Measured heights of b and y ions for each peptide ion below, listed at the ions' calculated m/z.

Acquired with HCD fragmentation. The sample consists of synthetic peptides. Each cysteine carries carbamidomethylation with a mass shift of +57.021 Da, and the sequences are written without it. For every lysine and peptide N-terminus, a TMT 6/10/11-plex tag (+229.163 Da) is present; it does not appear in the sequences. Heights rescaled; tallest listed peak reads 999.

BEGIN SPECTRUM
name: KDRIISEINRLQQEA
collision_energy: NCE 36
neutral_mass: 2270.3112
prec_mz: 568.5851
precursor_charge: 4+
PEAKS
  mz:642.395 i:999 ann:b12+++
  mz:685.081 i:819 ann:b13+++
  mz:728.095 i:360 ann:b14+++
  mz:562.014 i:270 ann:b10+++
  mz:650.903 i:210 ann:b7++
  mz:434.271 i:200 ann:b7+++
  mz:599.709 i:130 ann:b11+++
  mz:471.966 i:90 ann:b8+++
  mz:351.731 i:70 ann:b2++
  mz:858.443 i:60 ann:y7+
  mz:509.980 i:50 ann:b9+++
  mz:707.445 i:50 ann:b8++
  mz:219.098 i:30 ann:y2+
  mz:286.857 i:30 ann:b3+++
  mz:429.782 i:30 ann:b3++
  mz:702.455 i:30 ann:b2+
  mz:764.467 i:30 ann:b9++
  mz:347.156 i:20 ann:y3+
  mz:391.257 i:20 ann:b6+++
  mz:971.527 i:20 ann:y8+
  mz:294.218 i:10 ann:b1++
  mz:324.552 i:10 ann:b4+++
END SPECTRUM

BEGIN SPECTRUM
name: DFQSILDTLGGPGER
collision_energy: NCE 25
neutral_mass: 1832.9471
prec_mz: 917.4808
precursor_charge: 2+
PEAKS
  mz:786.410 i:999 ann:y8+
  mz:1048.551 i:859 ann:b7+
  mz:345.197 i:330 ann:b1+
  mz:175.119 i:320 ann:y1+
  mz:620.324 i:240 ann:b3+
  mz:820.440 i:220 ann:b5+
  mz:1014.521 i:210 ann:y10+
  mz:1214.638 i:200 ann:y12+
  mz:933.524 i:160 ann:b6+
  mz:1489.765 i:160 ann:y14+
  mz:492.266 i:140 ann:b2+
  mz:901.437 i:140 ann:y9+
  mz:1262.683 i:130 ann:b9+
  mz:572.279 i:120 ann:y6+
  mz:1319.704 i:120 ann:b10+
  mz:707.356 i:110 ann:b4+
  mz:515.257 i:100 ann:y5+
  mz:1127.605 i:80 ann:y11+
  mz:1342.696 i:80 ann:y13+
  mz:1659.843 i:80 ann:b14+
  mz:458.236 i:70 ann:y4+
  mz:685.363 i:70 ann:y7+
END SPECTRUM

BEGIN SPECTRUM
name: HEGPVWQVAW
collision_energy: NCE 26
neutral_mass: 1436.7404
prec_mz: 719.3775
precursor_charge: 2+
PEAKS
  mz:532.280 i:999 ann:b7++
  mz:581.814 i:529 ann:b8++
  mz:617.333 i:260 ann:b9++
  mz:749.414 i:150 ann:b5+
  mz:468.250 i:110 ann:b6++
  mz:935.494 i:100 ann:b6+
  mz:1063.552 i:80 ann:b7+
  mz:205.097 i:50 ann:y1+
  mz:276.134 i:50 ann:y2+
  mz:375.203 i:50 ann:y3+
  mz:1162.621 i:50 ann:b8+
  mz:496.272 i:20 ann:b2+
  mz:553.293 i:20 ann:b3+
  mz:1233.658 i:20 ann:b9+
  mz:367.229 i:10 ann:b1+
  mz:503.261 i:10 ann:y4+
  mz:689.341 i:10 ann:y5+
END SPECTRUM

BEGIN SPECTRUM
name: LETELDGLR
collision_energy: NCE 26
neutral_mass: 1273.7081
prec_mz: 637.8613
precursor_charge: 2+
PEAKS
  mz:345.224 i:999 ann:y3+
  mz:930.498 i:869 ann:b6+
  mz:702.387 i:160 ann:b4+
  mz:175.119 i:150 ann:y1+
  mz:573.345 i:140 ann:b3+
  mz:932.468 i:120 ann:y8+
  mz:1100.604 i:100 ann:b8+
  mz:472.297 i:90 ann:b2+
  mz:987.520 i:90 ann:b7+
  mz:343.254 i:80 ann:b1+
  mz:803.426 i:60 ann:y7+
  mz:815.471 i:50 ann:b5+
END SPECTRUM

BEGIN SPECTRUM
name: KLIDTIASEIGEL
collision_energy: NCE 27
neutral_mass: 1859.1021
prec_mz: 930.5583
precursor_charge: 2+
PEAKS
  mz:715.437 i:999 ann:b9++
  mz:771.979 i:879 ann:b10++
  mz:865.011 i:859 ann:b12++
  mz:800.490 i:430 ann:b11++
  mz:607.400 i:150 ann:b7++
  mz:650.916 i:120 ann:b8++
  mz:571.881 i:110 ann:b6++
  mz:431.250 i:80 ann:y4+
  mz:928.623 i:80 ann:b4+
  mz:1213.792 i:70 ann:b7+
  mz:1142.755 i:60 ann:b6+
  mz:1429.867 i:40 ann:b9+
  mz:318.166 i:30 ann:y3+
  mz:647.325 i:30 ann:y6+
  mz:813.596 i:30 ann:b3+
  mz:261.145 i:20 ann:y2+
  mz:560.293 i:20 ann:y5+
  mz:587.428 i:20 ann:b1+
  mz:718.362 i:20 ann:y7+
  mz:932.494 i:20 ann:y9+
  mz:1029.671 i:20 ann:b5+
  mz:1300.824 i:20 ann:b8+
  mz:700.512 i:10 ann:b2+
END SPECTRUM

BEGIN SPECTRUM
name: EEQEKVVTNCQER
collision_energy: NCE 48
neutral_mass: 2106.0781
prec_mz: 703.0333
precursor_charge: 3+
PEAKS
  mz:175.119 i:999 ann:y1+
  mz:551.811 i:609 ann:b5++
  mz:359.213 i:519 ann:b1+
  mz:488.255 i:400 ann:b2+
  mz:601.345 i:300 ann:b6++
  mz:616.314 i:270 ann:b3+
  mz:745.357 i:260 ann:b4+
  mz:807.341 i:150 ann:y6+
  mz:906.410 i:140 ann:y7+
  mz:650.879 i:120 ann:b7++
  mz:304.162 i:110 ann:y2+
  mz:592.251 i:110 ann:y4+
  mz:432.220 i:100 ann:y3+
  mz:1005.478 i:100 ann:y8+
  mz:706.294 i:90 ann:y5+
  mz:758.425 i:60 ann:b9++
  mz:701.403 i:30 ann:b8++
  mz:681.872 i:20 ann:y9++
  mz:966.990 i:20 ann:b12++
END SPECTRUM

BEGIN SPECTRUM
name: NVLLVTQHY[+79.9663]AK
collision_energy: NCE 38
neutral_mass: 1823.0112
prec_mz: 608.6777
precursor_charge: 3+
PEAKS
  mz:669.450 i:999 ann:b4+
  mz:414.204 i:979 ann:y4++
  mz:447.313 i:819 ann:y2+
  mz:556.366 i:749 ann:b3+
  mz:690.343 i:729 ann:y3+
  mz:768.518 i:470 ann:b5+
  mz:443.282 i:390 ann:b2+
  mz:376.276 i:370 ann:y1+
  mz:827.401 i:320 ann:y4+
  mz:528.758 i:200 ann:y6++
  mz:869.566 i:200 ann:b6+
  mz:689.360 i:170 ann:b9++
  mz:344.213 i:150 ann:b1+
  mz:567.845 i:140 ann:b8++
  mz:997.624 i:130 ann:b7+
  mz:1056.508 i:80 ann:y6+
  mz:578.292 i:70 ann:y7++
  mz:724.879 i:40 ann:b10++
  mz:634.834 i:30 ann:y8++
  mz:1155.576 i:30 ann:y7+
  mz:740.910 i:20 ann:y10++
  mz:478.234 i:10 ann:y5++
END SPECTRUM

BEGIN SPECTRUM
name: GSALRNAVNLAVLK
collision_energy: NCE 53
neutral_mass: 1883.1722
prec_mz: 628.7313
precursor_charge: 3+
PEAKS
  mz:445.261 i:999 ann:b3+
  mz:376.276 i:509 ann:y1+
  mz:558.345 i:500 ann:b4+
  mz:556.822 i:460 ann:b9++
  mz:374.224 i:380 ann:b2+
  mz:489.360 i:310 ann:y2+
  mz:357.727 i:200 ann:b5++
  mz:287.192 i:140 ann:b1+
  mz:499.801 i:120 ann:b8++
  mz:698.417 i:120 ann:b12++
  mz:588.428 i:110 ann:y3+
  mz:414.748 i:100 ann:b6++
  mz:450.267 i:90 ann:b7++
  mz:613.364 i:90 ann:b10++
  mz:1112.637 i:90 ann:b9+
  mz:659.465 i:70 ann:y4+
  mz:828.489 i:30 ann:b6+
  mz:648.883 i:20 ann:b11++
  mz:899.526 i:20 ann:b7+
END SPECTRUM